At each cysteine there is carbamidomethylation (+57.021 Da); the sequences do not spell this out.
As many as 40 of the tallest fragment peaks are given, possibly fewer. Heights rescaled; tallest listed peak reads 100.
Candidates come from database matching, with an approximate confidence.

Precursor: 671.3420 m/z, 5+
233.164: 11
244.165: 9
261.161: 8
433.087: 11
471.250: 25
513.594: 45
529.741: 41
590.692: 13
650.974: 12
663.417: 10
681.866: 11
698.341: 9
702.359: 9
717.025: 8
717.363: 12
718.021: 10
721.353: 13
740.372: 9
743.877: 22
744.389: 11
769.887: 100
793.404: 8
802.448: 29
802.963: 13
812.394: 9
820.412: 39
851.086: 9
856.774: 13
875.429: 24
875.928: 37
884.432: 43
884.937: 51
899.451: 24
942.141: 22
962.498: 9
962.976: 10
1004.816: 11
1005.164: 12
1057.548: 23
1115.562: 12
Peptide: LNLGMQEYRVPQGVQTPFMTHQEHSIRR, 0.90
Formula: C145H230N46O42S2
From protein: Lysine-specific demethylase 9 (RSBN1, Q5VWQ0)
Location: 320-347
Organism: Homo sapiens
Annotated peaks: y11++ at 721.353, y12++ at 769.887, y12+++ at 513.594, y13++ at 820.412, y14++ at 884.432, y16++ at 962.498, y18+++ at 717.025, y22+++ at 899.451, y23+++ at 942.141, y25+++ at 1004.816, b13++ at 743.877, b14++ at 793.404, y14-H2O++ at 875.429, y14-NH3++ at 875.928, y19-H2O++ at 1115.562, y18+++ iso1 at 717.363, y14++ iso1 at 884.937

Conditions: Sample organism: Homo sapiens. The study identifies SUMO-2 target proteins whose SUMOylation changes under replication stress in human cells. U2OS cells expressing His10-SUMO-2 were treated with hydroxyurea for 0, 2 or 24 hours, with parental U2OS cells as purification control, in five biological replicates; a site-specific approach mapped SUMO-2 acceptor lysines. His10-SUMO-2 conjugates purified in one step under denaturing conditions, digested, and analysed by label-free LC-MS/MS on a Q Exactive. Recorded for this sample: strain: U2OS; extract: His10-SUMO-2 conjugate purification (denaturing). The digest was prepared with trypsin. Fragmentation was done with HCD.